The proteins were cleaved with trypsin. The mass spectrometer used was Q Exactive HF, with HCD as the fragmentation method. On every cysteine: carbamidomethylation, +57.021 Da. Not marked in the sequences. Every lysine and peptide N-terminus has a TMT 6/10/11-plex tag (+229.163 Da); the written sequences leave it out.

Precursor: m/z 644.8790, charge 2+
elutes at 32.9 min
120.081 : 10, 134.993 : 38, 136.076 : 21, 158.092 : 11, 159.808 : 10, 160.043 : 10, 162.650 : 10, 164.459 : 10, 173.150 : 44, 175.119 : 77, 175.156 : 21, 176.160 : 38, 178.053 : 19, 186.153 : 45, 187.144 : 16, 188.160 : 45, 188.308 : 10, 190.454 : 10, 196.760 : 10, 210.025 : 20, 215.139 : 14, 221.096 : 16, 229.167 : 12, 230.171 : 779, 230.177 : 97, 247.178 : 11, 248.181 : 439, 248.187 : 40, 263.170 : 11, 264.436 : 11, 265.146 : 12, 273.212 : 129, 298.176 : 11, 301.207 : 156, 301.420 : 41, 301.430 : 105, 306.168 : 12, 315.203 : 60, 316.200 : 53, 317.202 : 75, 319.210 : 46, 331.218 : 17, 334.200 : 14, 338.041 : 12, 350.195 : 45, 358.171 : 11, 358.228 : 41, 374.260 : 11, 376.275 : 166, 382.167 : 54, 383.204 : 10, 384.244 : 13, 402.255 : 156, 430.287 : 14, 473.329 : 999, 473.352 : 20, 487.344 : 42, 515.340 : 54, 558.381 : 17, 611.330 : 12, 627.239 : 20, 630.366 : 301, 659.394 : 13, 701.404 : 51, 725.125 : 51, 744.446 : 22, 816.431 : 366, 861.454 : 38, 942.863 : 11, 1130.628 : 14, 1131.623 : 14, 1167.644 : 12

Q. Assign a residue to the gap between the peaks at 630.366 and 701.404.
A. It works out to 71.038, which fits alanine (A) (residue mass 71.037).

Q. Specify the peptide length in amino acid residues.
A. 8 residues long.

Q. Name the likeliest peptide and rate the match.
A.
1. ATLDADPK [secure, 99%]

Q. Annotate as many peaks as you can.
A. 187.144 = int(TL-CO), 215.139 = int(TL), 230.171 = cleaved tag, 273.212 = a1, 301.207 = b1, 374.260 = a2, 376.275 = y1, 384.244 = b2-H2O, 402.255 = b2, 473.329 = y2, 487.344 = a3, 515.340 = b3, 630.366 = b4, 659.394 = y4, 701.404 = b5, 816.431 = b6